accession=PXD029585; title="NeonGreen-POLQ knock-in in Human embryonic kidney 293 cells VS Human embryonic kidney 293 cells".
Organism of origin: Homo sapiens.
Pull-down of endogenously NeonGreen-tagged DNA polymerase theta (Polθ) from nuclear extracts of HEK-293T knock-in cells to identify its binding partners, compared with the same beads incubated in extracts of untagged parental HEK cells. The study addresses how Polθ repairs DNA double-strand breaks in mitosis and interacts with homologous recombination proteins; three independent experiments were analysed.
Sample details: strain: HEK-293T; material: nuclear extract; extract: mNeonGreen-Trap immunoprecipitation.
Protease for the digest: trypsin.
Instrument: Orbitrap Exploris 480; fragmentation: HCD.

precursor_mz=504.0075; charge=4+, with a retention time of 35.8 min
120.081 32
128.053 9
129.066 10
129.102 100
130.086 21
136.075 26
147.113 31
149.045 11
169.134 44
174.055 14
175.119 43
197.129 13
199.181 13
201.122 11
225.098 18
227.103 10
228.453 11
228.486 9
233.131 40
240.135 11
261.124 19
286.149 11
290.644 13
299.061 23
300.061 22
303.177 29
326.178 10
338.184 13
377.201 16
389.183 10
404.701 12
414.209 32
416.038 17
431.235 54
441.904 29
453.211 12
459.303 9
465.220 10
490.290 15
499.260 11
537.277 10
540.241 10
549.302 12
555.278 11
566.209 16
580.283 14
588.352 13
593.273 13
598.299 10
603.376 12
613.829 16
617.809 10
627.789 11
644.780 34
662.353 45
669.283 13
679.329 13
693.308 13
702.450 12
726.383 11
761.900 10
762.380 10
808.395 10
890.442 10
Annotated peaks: y1-H2O 129.102; y1-NH3 130.086; y1 147.113; b2-CH4SO 197.129; a2 233.131; b2 261.124; y11³⁺ 441.904; y9²⁺ 549.302; b6-CH4SO 555.278; y10²⁺ 613.829; y11²⁺ 662.353; y13²⁺ 726.383; y14²⁺ 761.900; b16²⁺ 890.442
Peptide call: M(ox)LTEAGAPELQRHELSSK - 0.90
PTMs: oxidation on M1; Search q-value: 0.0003; Source protein: ATP-dependent RNA helicase DDX51 (DDX51, Q8N8A6); Residues: 620-637; Measured neutral mass: 2012.001 Da